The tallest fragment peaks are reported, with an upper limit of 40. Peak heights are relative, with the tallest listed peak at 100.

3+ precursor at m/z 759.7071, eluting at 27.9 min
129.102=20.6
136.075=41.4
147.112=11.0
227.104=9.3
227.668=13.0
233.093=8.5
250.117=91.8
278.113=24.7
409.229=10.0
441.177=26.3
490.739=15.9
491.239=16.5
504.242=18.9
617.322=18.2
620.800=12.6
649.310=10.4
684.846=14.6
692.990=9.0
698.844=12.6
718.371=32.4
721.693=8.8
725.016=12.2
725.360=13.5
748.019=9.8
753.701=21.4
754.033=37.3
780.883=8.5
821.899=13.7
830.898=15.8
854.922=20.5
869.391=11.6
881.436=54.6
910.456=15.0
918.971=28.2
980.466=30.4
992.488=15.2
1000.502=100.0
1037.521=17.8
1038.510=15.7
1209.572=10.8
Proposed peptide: NYYKLRTEGDGVYTLNNEK [0.99]
Mods: none | Chemical formula: C100H153N27O34 | Precursor error: -3.4 ppm | Intensity explained: 77% | Cleavages seen: 12 of 18 | Stretches of unproven order: L5-E8, G9-D10, N16-E18
Fragment annotation: [(147.11, "y1"), (504.24, "y4"), (617.32, "y5"), (718.37, "y6"), (881.44, "y7"), (1037.52, "y9"), (1209.57, "y11"), (854.92, "y15++"), (918.97, "y16++"), (1000.50, "y17++"), (721.69, "y18+++"), (278.11, "b2"), (441.18, "b3"), (620.80, "b10++"), (649.31, "b11++"), (698.84, "b12++"), (830.90, "b14++"), (129.10, "y1-H2O"), (910.46, "y16-NH3++"), (821.90, "b14-H2O++"), (992.49, "b17-H2O++"), (250.12, "a2"), (753.70, "prec-H2O+++"), (754.03, "prec-NH3+++"), (136.08, "Y immonium")]

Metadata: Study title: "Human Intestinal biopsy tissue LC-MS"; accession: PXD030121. In terms of species, the sample is from Homo sapiens. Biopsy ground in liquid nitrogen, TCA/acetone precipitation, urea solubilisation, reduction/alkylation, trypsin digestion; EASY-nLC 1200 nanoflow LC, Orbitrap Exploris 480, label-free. Cleavage enzyme: trypsin. Tandem mass spectra were obtained on Orbitrap Exploris 480 by means of HCD fragmentation.